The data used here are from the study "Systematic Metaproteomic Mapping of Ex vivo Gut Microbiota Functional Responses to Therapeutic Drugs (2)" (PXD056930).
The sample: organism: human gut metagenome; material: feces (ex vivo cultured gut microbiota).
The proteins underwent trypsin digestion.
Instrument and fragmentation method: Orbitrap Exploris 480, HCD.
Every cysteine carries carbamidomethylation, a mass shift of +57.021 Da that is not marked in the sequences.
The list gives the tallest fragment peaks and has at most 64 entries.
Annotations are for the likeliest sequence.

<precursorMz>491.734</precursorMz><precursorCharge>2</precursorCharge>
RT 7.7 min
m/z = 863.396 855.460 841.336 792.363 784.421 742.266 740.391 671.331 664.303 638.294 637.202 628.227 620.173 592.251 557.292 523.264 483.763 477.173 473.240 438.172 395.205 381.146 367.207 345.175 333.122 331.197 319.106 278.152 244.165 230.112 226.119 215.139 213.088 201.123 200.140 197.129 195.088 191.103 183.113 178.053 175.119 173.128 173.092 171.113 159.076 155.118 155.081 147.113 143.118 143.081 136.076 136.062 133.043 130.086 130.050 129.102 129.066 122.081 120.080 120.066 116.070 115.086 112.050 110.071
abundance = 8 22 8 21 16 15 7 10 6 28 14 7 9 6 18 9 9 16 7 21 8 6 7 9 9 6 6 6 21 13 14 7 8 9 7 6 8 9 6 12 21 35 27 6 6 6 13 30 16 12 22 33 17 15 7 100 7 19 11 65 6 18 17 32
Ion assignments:
- y1, 120.066
- y2, 191.103
- y4, 345.175
- b2, 201.123
- b4, 395.205
- b5, 523.264
- b6, 638.294
- b8, 792.363
- b9, 863.396
- y2-18, 173.092
- y3-18, 230.112
- b2-18, 183.113
- a2, 173.128
- a4, 367.207
- int PGA, 226.119
- int GHQD, 438.172
- H immonium, 110.071
Ranked matches: {"SIGHQDPGAT": 0.99}
Modified residues: none; Formula: C40H63N13O16; Intensity explained: 33%; Cleavage: one end was not made by the enzyme; Order taken from the database: S1-I2, G3-H4, P7-G8